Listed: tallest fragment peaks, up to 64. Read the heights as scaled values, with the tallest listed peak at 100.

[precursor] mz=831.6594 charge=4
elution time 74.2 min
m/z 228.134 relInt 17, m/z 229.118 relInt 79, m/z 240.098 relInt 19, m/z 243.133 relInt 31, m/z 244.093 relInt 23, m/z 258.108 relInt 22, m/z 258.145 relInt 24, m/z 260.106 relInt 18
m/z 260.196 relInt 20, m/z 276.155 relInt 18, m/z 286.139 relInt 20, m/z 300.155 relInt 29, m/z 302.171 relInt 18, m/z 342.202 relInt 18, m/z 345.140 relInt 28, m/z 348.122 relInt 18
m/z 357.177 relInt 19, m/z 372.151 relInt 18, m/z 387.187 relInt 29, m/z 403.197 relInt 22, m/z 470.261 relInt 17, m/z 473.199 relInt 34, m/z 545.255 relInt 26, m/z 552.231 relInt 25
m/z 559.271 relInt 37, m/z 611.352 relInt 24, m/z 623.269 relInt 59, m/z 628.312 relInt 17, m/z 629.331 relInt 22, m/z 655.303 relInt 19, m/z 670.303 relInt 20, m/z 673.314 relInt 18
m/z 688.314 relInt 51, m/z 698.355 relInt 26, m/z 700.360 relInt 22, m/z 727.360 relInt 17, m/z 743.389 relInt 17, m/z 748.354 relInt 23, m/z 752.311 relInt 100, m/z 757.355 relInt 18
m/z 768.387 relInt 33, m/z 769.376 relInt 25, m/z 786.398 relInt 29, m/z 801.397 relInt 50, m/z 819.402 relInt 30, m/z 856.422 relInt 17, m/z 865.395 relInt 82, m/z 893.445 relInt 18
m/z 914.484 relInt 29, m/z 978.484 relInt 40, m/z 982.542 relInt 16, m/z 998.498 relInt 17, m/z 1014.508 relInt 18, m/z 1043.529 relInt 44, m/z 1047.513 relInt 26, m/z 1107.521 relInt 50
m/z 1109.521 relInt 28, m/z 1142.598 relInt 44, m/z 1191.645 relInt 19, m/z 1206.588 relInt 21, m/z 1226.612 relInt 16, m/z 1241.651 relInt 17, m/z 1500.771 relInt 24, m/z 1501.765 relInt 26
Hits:
  [Acetyl]-SITNEQILDAVAEMSVM[Oxidation]QVVELIEAM[Oxidation]EEK - 0.45
  [Acetyl]-SITNEQILDAVAEM[Oxidation]SVMQVVELIEAM[Oxidation]EEK - 0.40
Same sequence; the site is what is uncertain.
Protein match: Large ribosomal subunit protein bL12 (rplL, B6ENR4) | Taxon: Aliivibrio salmonicida | Measured neutral mass: 3322.608 Da
Peak labels (first sequence): y2 at 276.155; y4 at 552.231; y5 at 623.269; y6 at 752.311; y7 at 865.395; y8 at 978.484; y9 at 1107.521; y10 at 1206.588; b2 at 243.133; y2-H2O at 258.145; y3-H2O at 387.187; y5-CH4SO at 559.271; y6-CH4SO at 688.314; y7-CH4SO at 801.397; y8-CH4SO at 914.484; y9-CH4SO at 1043.529; y9-H2O^2+ at 545.255; y10-CH4SO at 1142.598; y11-CH4SO at 1241.651; internal-DAV at 286.139; internal-LDA at 300.155; internal-ILD at 342.202; internal-TNE at 345.140; internal-EMS at 348.122; internal-DAVA at 357.177; internal-NEQ at 372.151; internal-QILD at 470.261; internal-TNEQ at 473.199

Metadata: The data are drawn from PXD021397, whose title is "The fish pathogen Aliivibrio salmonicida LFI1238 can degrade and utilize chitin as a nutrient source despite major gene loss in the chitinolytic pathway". Derived from Aliivibrio salmonicida LFI1238. Sample conditions: strain: LFI1238; medium: minimal medium with 1% beta-chitin as sole carbon source; time: mid-exponential phase. Cleavage enzyme: trypsin. MS instrument: Q Exactive | fragmentation: HCD.